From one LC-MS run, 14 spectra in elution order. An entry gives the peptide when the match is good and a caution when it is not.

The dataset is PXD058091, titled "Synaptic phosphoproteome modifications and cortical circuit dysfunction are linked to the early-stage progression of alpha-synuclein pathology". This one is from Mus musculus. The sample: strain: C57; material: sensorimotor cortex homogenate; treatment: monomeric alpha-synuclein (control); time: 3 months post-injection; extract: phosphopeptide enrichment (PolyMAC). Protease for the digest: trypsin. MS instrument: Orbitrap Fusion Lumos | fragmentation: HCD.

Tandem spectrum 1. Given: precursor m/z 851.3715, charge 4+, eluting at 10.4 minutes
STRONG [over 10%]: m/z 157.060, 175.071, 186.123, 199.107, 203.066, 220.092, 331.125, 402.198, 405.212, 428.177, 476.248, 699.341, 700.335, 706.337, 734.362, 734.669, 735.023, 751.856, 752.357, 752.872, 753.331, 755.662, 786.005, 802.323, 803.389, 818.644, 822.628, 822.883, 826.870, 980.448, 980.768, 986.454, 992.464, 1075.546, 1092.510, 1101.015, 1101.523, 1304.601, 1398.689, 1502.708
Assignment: SDQSS[+79.9663]TEDSGKPTGGNSGKPTGGDSGKPTEAGSNK
Estimated probability: 25%
Other possibilities: SDQSSTEDS[+79.9663]GKPTGGNSGKPTGGDSGKPTEAGSNK [20%]; SDQS[+79.9663]STEDSGKPTGGNSGKPTGGDSGKPTEAGSNK [20%]; SDQSST[+79.9663]EDSGKPTGGNSGKPTGGDSGKPTEAGSNK [15%]
The peaks do not settle the modification site.
Labelled peaks (top candidate): 405.21 y_4 | 476.25 y_5 +A | 706.34 y_7 +TE | 803.39 y_8 +P | 402.20 y_8²⁺ | 1075.55 y_11 +SGK | 1304.60 y_14 +GGD | 1502.71 y_16 +PT | 751.86 y_16²⁺ | 1101.02 y_24²⁺ | 734.36 y_24³⁺ | 203.07 b_2 +SD | 331.13 b_3 +Q | 1092.51 y_24-NH3²⁺ | 175.07 a_2 | 826.87 precursor-H3PO4⁴⁺ | 186.12 int(GK) | 199.11 int(PT) | 428.18 int(PTGGD) | 752.36 y_16²⁺ 13C | 1101.52 y_24²⁺ 13C

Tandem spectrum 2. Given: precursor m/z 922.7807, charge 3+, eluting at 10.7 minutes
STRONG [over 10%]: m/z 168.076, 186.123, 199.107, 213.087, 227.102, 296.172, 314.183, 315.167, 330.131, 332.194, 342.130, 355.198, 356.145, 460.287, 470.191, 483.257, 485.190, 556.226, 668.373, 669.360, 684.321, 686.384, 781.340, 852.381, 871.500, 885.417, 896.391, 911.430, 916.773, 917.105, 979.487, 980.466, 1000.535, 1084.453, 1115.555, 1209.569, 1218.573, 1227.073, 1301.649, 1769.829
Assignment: QGKPEEEAKPDEQGQDEGKPEKQGK
Estimated probability: 90%
Labelled peaks: 332.19 y_3 +QGK | 460.29 y_4 +K | 686.38 y_6 +PE | 871.50 y_8 +GK | 1000.54 y_9 +E | 1115.56 y_10 +D | 1769.83 y_16 | 885.42 y_16²⁺ | 1227.07 y_22²⁺ | 314.18 b_3 +QGK | 1209.57 b_11 | 186.12 y_2-H2O | 315.17 y_3-NH3 | 668.37 y_6-H2O | 669.36 y_6-NH3 | 1218.57 y_22-NH3²⁺ | 168.08 b_2-H2O | 296.17 b_3-H2O | 781.34 b_7-NH3 | 852.38 b_8-NH3 | 979.49 b_9-H2O | 980.47 b_9-NH3 | 916.77 precursor-H2O³⁺ | 917.11 precursor-NH3³⁺ | 199.11 int(PE-CO) | 213.09 int(PD) | 227.10 int(PE) | 330.13 int(EEA) | 342.13 int(PDE) | 355.20 int(KPE) | 356.15 int(PEE) | 470.19 int(PDEQ) | 483.26 int(PEKQ) | 485.19 int(PEEE) | 556.23 int(PEEEA) | 684.32 int(PEEEAK)

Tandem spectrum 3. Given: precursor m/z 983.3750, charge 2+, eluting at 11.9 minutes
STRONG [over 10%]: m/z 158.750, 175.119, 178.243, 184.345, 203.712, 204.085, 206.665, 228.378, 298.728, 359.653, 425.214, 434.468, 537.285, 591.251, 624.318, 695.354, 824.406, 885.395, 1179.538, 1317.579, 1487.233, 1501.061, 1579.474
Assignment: VSEHS[+79.9663]S[+79.9663]PEEEASPHQR
Estimated probability: 55%
Other possibilities: VS[+79.9663]EHSS[+79.9663]PEEEASPHQR [25%]; VS[+79.9663]EHS[+79.9663]SPEEEASPHQR [10%]
The peaks do not settle the modification site.
Labelled peaks (top candidate): 175.12 y_1 +R | 537.29 y_4 +PHQ | 624.32 y_5 +S | 695.35 y_6 +A | 824.41 y_7 +E | 1179.54 y_10 +PEE

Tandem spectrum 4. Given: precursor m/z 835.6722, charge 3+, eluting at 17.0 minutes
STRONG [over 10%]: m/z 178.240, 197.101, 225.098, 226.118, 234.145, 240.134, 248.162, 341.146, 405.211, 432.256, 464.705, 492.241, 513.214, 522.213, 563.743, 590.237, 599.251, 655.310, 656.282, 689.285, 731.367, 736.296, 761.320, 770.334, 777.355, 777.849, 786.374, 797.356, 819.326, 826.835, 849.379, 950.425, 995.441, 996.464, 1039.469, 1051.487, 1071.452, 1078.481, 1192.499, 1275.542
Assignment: HSGFSTSDHSTANT[+79.9663]PQDYSGNSK
Estimated probability: 45%
Other possibilities: HSGFSTSDHST[+79.9663]ANTPQDYSGNSK [25%]; HSGFSTSDHS[+79.9663]TANTPQDYSGNSK [20%]
The peaks do not settle the modification site.
Labelled peaks (top candidate): 234.15 y_2 +SK | 405.21 y_4 +GN | 492.24 y_5 +S | 655.31 y_6 +Y | 770.33 y_7 +D | 995.44 y_9 +PQ | 225.10 b_2 +HS | 819.33 b_8 | 522.21 b_10²⁺ +HS | 1078.48 y_10-H3PO4 | 599.25 b_6-H2O | 513.21 b_10-H2O²⁺ | 197.10 a_2 | 341.15 int(PQD)

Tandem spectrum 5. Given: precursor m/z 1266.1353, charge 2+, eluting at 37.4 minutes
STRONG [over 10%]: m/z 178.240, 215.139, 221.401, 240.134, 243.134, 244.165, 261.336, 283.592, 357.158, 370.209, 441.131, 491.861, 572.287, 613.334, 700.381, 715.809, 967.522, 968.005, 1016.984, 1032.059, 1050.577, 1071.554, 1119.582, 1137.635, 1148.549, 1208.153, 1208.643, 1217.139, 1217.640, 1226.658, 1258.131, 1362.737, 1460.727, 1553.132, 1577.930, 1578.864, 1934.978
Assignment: ELEKPMQSKPQSPVIQATAGS[+79.9663]PK
Estimated probability: 85%
Labelled peaks: 244.17 y_2 +PK | 1148.55 y_11 | 1460.73 y_14 +PQS | 1934.98 y_18 | 243.13 b_2 +EL | 1071.55 b_9 | 370.21 y_4-H3PO4 | 613.33 y_7-H3PO4 | 1050.58 y_11-H3PO4 | 1137.64 y_12-H3PO4 | 1362.74 y_14-H3PO4 | 967.52 y_19-H3PO4²⁺ | 215.14 a_2 | 1217.14 precursor-H3PO4²⁺ | 357.16 int(PMQ) | 572.29 int(PMQSK) | 1217.64 precursor-H3PO4²⁺ 13C

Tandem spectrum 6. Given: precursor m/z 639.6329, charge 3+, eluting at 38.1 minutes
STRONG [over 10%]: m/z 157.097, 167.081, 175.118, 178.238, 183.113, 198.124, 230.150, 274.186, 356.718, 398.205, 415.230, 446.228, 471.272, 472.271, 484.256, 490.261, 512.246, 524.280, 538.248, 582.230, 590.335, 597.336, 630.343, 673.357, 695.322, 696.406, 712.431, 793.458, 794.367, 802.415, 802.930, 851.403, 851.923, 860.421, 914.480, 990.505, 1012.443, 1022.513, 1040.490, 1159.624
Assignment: VGASTKLDSS[+79.9663]PVLS[+79.9663]PGNK
Estimated probability: 35%
Other possibilities: VGASTKLDS[+79.9663]SPVLS[+79.9663]PGNK [25%]; VGAS[+79.9663]TKLDSSPVLS[+79.9663]PGNK [20%]; VGAST[+79.9663]KLDSSPVLS[+79.9663]PGNK [5%]
The peaks do not settle the modification site.
Labelled peaks (top candidate): 415.23 y_4 | 582.23 y_5 +S[+79.9663] | 695.32 y_6 +L | 794.37 y_7 +V | 446.23 y_8²⁺ +P | 157.10 b_2 +VG | 484.26 y_5-H3PO4 | 597.34 y_6-H3PO4 | 696.41 y_7-H3PO4 | 793.46 y_8-H3PO4 | 860.42 y_17-H3PO4²⁺ | 398.21 b_5-H2O

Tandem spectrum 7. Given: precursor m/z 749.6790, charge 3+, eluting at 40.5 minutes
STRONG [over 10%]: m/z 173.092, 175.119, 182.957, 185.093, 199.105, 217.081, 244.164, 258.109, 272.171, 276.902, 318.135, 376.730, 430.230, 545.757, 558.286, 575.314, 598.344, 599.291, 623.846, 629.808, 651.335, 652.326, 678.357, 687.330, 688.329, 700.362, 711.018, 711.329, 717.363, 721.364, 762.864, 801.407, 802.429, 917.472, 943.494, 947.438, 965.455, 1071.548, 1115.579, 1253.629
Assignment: RQQGKS[+79.9663]LSS[+79.9663]PTDNLELSAR
Estimated probability: 50%
Other possibilities: RQQGKSLS[+79.9663]S[+79.9663]PTDNLELSAR [25%]; RQQGKS[+79.9663]LS[+79.9663]SPTDNLELSAR [10%]
The peaks do not settle the modification site.
Labelled peaks (top candidate): 175.12 y_1 +R | 575.31 y_5 | 802.43 y_7 +NL | 917.47 y_8 +D | 1115.58 y_10 +PT | 558.29 y_10²⁺ | 598.34 b_5 | 965.46 b_8 +S[+79.9663]LS | 947.44 b_8-H2O

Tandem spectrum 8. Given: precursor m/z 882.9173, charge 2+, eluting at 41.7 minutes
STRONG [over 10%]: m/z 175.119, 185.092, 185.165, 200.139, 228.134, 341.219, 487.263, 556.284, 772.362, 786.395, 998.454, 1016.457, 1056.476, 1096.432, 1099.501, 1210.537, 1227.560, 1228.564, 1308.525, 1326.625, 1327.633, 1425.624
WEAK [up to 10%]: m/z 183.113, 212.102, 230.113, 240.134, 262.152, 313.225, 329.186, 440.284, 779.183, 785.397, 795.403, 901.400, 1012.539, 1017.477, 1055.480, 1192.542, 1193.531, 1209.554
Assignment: NILVQTPESES[+79.9663]PQSR
Estimated probability: 70%
Other possibilities: NILVQTPES[+79.9663]ESPQSR [30%]
The peaks do not settle the modification site.
Labelled peaks (top candidate): 175.12 y_1 +R | 262.15 y_2 +S | 487.26 y_4 +PQ | 1096.43 y_9 | 228.13 b_2 +NI | 341.22 b_3 +L | 440.28 b_4 +V | 556.28 y_5-H3PO4 | 772.36 y_7-H3PO4 | 901.40 y_8-H3PO4 | 998.45 y_9-H3PO4 | 1099.50 y_10-H3PO4 | 1227.56 y_11-H3PO4 | 1326.63 y_12-H3PO4 | 200.14 a_2 | 313.23 a_3 | 212.10 int(QT-H2O) | 230.11 int(QT) | 1228.56 y_11-H3PO4 13C | 1327.63 y_12-H3PO4 13C

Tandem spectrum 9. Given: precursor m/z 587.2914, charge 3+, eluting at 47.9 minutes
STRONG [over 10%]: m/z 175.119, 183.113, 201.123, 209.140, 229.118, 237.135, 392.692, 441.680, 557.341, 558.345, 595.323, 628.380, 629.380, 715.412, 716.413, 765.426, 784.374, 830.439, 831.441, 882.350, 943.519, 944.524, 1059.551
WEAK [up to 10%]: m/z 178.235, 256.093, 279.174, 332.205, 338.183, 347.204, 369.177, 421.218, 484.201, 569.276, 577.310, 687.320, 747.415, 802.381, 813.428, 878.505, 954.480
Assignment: HVLSGTLGIPEHT[+79.9663]YR
Estimated probability: 99%
Labelled peaks: 175.12 y_1 +R | 338.18 y_2 +Y | 882.35 y_6 | 441.68 y_6²⁺ | 237.14 b_2 +HV | 595.32 b_6 | 765.43 b_8 +LG | 878.51 b_9 +I | 421.22 y_3-H3PO4 | 687.32 y_5-H3PO4 | 784.37 y_6-H3PO4 | 392.69 y_6-H3PO4²⁺ | 954.48 y_8-H3PO4 | 332.21 b_3-H2O | 577.31 b_6-H2O | 747.42 b_8-H2O | 209.14 a_2
Another precursor seems to contribute: LDIDSAPITAR, 2+, precursor 586.32. Ions: 229.12 b_2 | 347.20 y_3 | 557.34 y_5 | 628.38 y_6 | 715.41 y_7 | 830.44 y_8 | 943.52 y_9

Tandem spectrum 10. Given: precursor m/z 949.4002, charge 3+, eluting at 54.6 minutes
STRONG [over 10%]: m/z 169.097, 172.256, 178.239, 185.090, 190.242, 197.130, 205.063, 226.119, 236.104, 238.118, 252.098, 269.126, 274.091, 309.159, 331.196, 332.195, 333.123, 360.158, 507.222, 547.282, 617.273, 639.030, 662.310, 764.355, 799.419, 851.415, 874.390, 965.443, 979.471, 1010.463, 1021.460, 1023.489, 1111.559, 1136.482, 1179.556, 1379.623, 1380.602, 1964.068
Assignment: M[+15.9949]GQAGSTISNS[+79.9663]HAQPFDFPDDSQNAK
Estimated probability: 25%
Other possibilities: M[+15.9949]GQAGSTIS[+79.9663]NSHAQPFDFPDDSQNAK [25%]; M[+15.9949]GQAGS[+79.9663]TISNSHAQPFDFPDDSQNAK [25%]; M[+15.9949]GQAGST[+79.9663]ISNSHAQPFDFPDDSQNAK [15%]
The peaks do not settle the modification site.
Labelled peaks (top candidate): 332.20 y_3 +NAK | 547.28 y_5 +SQ | 662.31 y_6 +D | 874.39 y_8 +PD | 1021.46 y_9 +F | 1136.48 y_10 +D | 1380.60 y_12 +PF | 205.06 b_2 +M[+15.9949]G | 333.12 b_3 +Q | 269.13 b_3-CH4SO | 360.16 int(PFD) | 507.22 int(PFDF)

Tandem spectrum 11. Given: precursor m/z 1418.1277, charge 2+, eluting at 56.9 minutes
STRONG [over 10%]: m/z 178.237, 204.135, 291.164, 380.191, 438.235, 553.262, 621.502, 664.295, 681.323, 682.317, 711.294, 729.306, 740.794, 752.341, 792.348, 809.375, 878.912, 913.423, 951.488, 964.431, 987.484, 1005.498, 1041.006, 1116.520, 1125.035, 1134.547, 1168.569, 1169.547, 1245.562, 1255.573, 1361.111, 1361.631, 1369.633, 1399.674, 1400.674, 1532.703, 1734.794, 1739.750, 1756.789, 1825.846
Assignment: TEGDSPAAALS[+79.9663]PQMHQEPVQQDFSGK
Estimated probability: 90%
Labelled peaks: 204.14 y_2 +GK | 291.16 y_3 +S | 438.24 y_4 +F | 553.26 y_5 +D | 681.32 y_6 +Q | 809.38 y_7 +Q | 1005.50 y_9 +PV | 1134.55 y_10 +E | 1399.67 y_12 +HQ | 729.31 b_8 | 913.42 b_10 +AL | 664.30 y_6-NH3 | 792.35 y_7-NH3 | 987.48 y_9-H2O | 1116.52 y_10-H2O | 1245.56 y_11-NH3 | 711.29 b_8-H2O | 1400.67 y_12 13C

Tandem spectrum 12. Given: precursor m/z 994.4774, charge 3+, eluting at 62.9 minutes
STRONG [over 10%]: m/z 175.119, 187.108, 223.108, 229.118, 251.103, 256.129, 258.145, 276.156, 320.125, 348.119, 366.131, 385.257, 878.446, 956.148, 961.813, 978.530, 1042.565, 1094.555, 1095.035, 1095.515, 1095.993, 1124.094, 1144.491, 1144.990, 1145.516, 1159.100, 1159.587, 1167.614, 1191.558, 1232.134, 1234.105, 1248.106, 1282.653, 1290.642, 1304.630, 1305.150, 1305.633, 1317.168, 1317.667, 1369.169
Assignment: SYS[+79.9663]TESYGASQTRPVSARPTMAALLEK
Estimated probability: 85%
Labelled peaks: 276.16 y_2 +EK | 978.53 y_18²⁺ | 1042.57 y_20²⁺ +GA | 1124.09 y_21²⁺ +Y | 1167.61 y_22²⁺ +S | 1232.13 y_23²⁺ +E | 1282.65 y_24²⁺ +T | 251.10 b_2 +SY | 258.15 y_2-H2O | 1159.10 y_22-NH3²⁺ | 1317.17 y_25-H3PO4²⁺ | 320.13 b_3-H3PO4 | 1191.56 b_23-H3PO4²⁺ | 1248.11 b_24-H3PO4²⁺ | 1304.63 b_25-H3PO4²⁺ | 1369.17 b_26-H3PO4²⁺ | 223.11 a_2 | 961.81 precursor-H3PO4³⁺ | 187.11 int(VS) | 1317.67 y_25-H3PO4²⁺ 13C

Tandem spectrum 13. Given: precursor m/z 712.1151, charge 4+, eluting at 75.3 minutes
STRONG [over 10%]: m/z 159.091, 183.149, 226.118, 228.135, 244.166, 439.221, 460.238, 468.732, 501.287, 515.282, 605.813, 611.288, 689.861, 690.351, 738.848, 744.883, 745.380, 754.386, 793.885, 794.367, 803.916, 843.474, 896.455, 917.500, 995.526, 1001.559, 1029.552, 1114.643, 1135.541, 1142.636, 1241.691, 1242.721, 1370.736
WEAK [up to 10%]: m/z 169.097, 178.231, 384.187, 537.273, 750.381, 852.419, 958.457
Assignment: LIRPEYAWIVQPASGAVSDRPGAS[+79.9663]PK
Estimated probability: 80%
Other possibilities: LIRPEYAWIVQPASGAVS[+79.9663]DRPGASPK [10%]
The peaks do not settle the modification site.
Labelled peaks (top candidate): 244.17 y_2 +PK | 611.29 y_12²⁺ | 738.85 y_15²⁺ +PAS | 852.42 y_17²⁺ +VQ | 843.47 b_7 | 1029.55 b_8 +W | 515.28 b_8²⁺ | 1142.64 b_9 +I | 896.46 y_9-H3PO4 | 995.53 y_10-H3PO4 | 605.81 y_13-H3PO4²⁺ | 689.86 y_15-H3PO4²⁺ | 794.37 y_16-NH3²⁺ | 917.50 b_17-H2O²⁺ | 1001.56 a_8 | 1114.64 a_9 | 169.10 int(PA) | 226.12 int(QP) | 228.14 int(VQ) | 384.19 int(QPAS) | 159.09 imm W

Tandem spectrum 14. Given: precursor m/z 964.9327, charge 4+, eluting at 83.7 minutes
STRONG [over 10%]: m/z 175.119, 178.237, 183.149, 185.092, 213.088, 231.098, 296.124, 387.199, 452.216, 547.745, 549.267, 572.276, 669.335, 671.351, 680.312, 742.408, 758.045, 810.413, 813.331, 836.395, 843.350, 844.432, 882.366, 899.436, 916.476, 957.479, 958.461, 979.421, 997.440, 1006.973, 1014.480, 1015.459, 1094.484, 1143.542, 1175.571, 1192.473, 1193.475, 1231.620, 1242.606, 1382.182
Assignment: VGGAKPAGGDFGEVLNSTANATSTMTTEPPPEQMTES[+79.9663]P
Estimated probability: 60%
Labelled peaks: 1192.47 y_10 | 810.41 b_10 | 957.48 b_11 +F | 1143.54 b_13 +GE | 572.28 b_13²⁺ | 1242.61 b_14 +V | 185.09 y_2-H3PO4 | 997.44 y_9-H3PO4 | 1094.48 y_10-H3PO4 | 669.34 b_15-H2O²⁺ | 452.22 int(PPEQ) | 549.27 int(PPPEQ) | 680.31 int(PPPEQM) | 1193.48 y_10 13C